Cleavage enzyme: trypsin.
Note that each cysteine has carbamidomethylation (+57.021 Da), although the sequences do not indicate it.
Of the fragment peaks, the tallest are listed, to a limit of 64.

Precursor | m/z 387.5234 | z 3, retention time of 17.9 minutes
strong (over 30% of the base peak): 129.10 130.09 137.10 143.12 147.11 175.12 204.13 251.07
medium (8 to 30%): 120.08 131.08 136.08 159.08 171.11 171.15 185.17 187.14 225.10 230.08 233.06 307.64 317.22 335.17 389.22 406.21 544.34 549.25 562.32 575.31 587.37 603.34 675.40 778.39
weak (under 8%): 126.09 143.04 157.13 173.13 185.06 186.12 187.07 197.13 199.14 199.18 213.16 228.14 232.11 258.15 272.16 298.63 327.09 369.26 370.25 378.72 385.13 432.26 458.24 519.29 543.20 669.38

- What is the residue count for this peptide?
  11 residues long.

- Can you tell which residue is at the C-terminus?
  Lysine, written K.

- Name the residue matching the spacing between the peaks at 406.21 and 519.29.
  Between the peaks lies a gap of 113.08, matching leucine or isoleucine (L/I), for which the residue mass is 113.08.

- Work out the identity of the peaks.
  m/z 147.11: y1 +K
m/z 335.17: y3 +GM
m/z 406.21: y4 +A
m/z 519.29: y5 +L
m/z 778.39: y7 +CV
m/z 458.24: y8^2 +H
m/z 159.08: b2 +SA
m/z 543.20: b5 +SHC
m/z 129.10: y1-H2O
m/z 130.09: y1-NH3
m/z 131.08: a2
m/z 385.13: internal SHC

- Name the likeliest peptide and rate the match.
  SASHCVLAGMK
Estimated probability: 98%

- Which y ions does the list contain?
  y1, y3, y4, y5, y7 and y8.

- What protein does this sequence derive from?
  Complement receptor type 1 (CR1, P17927), residues 1749 to 1759.

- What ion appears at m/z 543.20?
  m/z 543.20 is labelled b5, which refers to the first 5 residues (SASHC), charge 1+.

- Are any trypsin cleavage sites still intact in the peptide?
  None were missed.